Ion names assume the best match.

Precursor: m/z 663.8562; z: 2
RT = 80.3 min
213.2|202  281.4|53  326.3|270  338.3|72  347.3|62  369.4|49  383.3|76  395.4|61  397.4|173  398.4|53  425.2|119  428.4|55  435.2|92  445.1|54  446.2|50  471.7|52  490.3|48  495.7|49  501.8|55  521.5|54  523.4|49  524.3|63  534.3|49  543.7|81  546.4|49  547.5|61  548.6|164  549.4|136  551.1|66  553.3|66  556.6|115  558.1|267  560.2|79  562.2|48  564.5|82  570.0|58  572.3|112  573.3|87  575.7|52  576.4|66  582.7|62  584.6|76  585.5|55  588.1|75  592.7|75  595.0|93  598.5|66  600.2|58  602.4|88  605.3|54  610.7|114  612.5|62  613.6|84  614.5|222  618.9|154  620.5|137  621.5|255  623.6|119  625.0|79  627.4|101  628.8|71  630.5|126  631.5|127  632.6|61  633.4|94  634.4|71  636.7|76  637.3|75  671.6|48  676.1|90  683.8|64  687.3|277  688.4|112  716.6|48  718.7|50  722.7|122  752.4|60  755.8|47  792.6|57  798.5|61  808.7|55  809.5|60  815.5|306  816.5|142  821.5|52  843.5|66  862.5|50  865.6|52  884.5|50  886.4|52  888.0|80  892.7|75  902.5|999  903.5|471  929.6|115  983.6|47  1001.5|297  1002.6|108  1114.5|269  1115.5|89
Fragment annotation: 213.2 = b2; 326.3 = b3; 338.3 = y2; 397.4 = a4; 425.2 = b4; 558.1 = y9++; 572.3 = y4; 612.5 = a6; 614.5 = y10++; 687.3 = y5; 688.4 = y5 iso1; 815.5 = y6; 816.5 = y6 iso1; 902.5 = y7; 903.5 = y7 iso1; 1001.5 = y8; 1002.6 = y8 iso1; 1114.5 = y9; 1115.5 = y9 iso1
Possible peptides: {"VLLVSQDSFYR": "secure, 99%"}
Modified residues: none
Elemental formula: C61H95N15O18
Precursor error: -0.1 ppm
Explained intensity: 43%
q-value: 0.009
Source protein: Uridine kinase (LOC123157184, A0A3B6SJ27)
Position in protein: 87-97
Order not fixed by the main ion series: S8-F9, Y10-R11

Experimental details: The study covers Triticum aestivum and [Pennisetum] glaucum subsp. monodii. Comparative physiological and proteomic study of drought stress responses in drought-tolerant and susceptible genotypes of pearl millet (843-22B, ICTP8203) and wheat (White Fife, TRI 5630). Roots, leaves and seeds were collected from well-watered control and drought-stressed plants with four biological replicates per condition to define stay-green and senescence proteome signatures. enzyme=trypsin. Tandem mass spectra were obtained on LTQ Orbitrap Elite by means of CID fragmentation. The fragment scans are low resolution (about ±0.5 m/z).